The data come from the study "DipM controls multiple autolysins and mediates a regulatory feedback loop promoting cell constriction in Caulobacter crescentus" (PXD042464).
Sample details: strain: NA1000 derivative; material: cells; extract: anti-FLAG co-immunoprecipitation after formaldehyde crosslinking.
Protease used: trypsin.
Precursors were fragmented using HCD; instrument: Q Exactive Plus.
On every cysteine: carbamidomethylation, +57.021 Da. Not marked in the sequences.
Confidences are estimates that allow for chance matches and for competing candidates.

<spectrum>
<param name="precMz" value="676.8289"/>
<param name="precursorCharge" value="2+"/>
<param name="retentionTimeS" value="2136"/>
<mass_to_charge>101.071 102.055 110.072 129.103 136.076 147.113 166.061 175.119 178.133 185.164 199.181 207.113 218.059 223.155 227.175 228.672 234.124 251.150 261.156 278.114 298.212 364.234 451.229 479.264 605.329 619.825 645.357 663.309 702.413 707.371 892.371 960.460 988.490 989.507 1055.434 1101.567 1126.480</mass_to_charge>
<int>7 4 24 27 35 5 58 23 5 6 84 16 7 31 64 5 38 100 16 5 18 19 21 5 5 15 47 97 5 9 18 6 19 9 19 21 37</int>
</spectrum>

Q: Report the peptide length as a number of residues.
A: The peptide has 11 residues.

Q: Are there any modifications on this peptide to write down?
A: Modifications to report: none.

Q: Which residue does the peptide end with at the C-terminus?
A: Arginine (R)

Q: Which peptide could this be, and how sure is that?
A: LLAYNDPDFER - 99%

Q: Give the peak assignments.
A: y5 (663.31) | a2 (199.18) | b2 (227.18) | y9 (1126.48) | imm(Y) (136.08) | y1 (175.12) | y3 (451.23) | y8 (1055.43) | b3 (298.21) | y7 (892.37) | int YN (278.11) | imm(E) (102.06)
Probable second peptide in the scan: IHIDIDPSSINK (2+, m/z 676.37): y1 (147.11) | b2 (251.15) | y2 (261.16) | b3 (364.23) | b4 (479.26) | y6 (645.36) | b6 (707.37) | y9 (988.49)